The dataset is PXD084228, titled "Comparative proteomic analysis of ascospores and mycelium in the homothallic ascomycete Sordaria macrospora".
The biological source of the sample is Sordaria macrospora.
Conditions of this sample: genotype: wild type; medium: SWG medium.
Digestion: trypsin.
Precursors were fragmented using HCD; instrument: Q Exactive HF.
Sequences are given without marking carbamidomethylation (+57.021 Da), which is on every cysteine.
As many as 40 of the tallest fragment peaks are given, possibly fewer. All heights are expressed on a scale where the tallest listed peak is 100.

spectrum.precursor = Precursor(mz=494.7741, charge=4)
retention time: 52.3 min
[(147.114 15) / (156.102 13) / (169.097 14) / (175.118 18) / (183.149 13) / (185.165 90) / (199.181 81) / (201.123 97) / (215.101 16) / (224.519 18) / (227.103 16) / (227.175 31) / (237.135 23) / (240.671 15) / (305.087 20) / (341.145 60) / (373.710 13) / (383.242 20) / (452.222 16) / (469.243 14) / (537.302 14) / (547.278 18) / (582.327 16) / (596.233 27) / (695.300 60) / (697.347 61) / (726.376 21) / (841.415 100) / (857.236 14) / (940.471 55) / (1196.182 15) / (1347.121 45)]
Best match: DIKPENILLVDDDLHVK
Reliability: 90%
Modified residues: none
Calculated mass: 1975.0626 Da
Mass error: +2.4 ppm
Intensity explained: 42%
Bond coverage: 6 of 16
From protein: Uncharacterized protein (SMACR_00634, A0A8S8ZTG5)
Precursor neutral mass: 1975.067 Da
Residues the ladder does not order: D1-N6, D12-L14, H15-V16
Peak labels:
  147.114 y1
  201.123 a2
  341.145 int(PEN)
  383.242 y3
  469.243 int(KPEN)
  697.347 b6
  726.376 y6
  841.415 y7
  940.471 y8